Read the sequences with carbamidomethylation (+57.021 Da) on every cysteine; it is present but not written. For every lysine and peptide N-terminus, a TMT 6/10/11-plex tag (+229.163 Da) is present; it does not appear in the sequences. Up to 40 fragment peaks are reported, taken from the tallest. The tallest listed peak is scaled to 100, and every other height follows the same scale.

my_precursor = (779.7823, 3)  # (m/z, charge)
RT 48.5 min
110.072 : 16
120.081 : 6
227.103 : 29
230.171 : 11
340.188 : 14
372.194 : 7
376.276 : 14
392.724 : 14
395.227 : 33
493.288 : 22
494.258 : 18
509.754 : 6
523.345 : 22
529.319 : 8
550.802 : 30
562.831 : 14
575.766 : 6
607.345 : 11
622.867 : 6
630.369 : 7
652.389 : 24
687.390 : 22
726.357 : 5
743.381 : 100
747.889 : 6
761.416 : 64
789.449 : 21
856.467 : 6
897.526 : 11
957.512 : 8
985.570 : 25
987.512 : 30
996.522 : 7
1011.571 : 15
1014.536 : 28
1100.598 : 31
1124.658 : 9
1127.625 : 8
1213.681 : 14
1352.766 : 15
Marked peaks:
110.07	H immonium
120.08	F immonium
230.17	intact tag
376.28	y1
395.23	y4^2
493.29	y6^2
523.35	y2
529.32	b3
550.80	y7^2
607.35	y8^2
630.37	b4
652.39	y3
687.39	b5
789.45	y4
897.53	b7
985.57	y6
1011.57	b8
1100.60	y7
1124.66	b9
1213.68	y8
1352.77	b11
Hits:
  VAETGPLNLIDPVHEFK	99%
PTMs: only the fixed ones; Elemental formula: C102[13C]8H175N23[15N]2O30; Theoretical neutral mass: 2336.3146 Da; Bond coverage: 12 of 16; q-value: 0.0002; Source protein: Sterile alpha motif domain containing 9 like (Samd9l, A0A8I6AKY8); Location: 180-196; Taxon: Rattus norvegicus; Measured neutral mass: 2336.325 Da

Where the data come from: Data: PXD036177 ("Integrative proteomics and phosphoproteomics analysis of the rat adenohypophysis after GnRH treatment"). The sample material stems from Rattus norvegicus. The digest was prepared with trypsin. Instrument and fragmentation method: Q Exactive HF, HCD.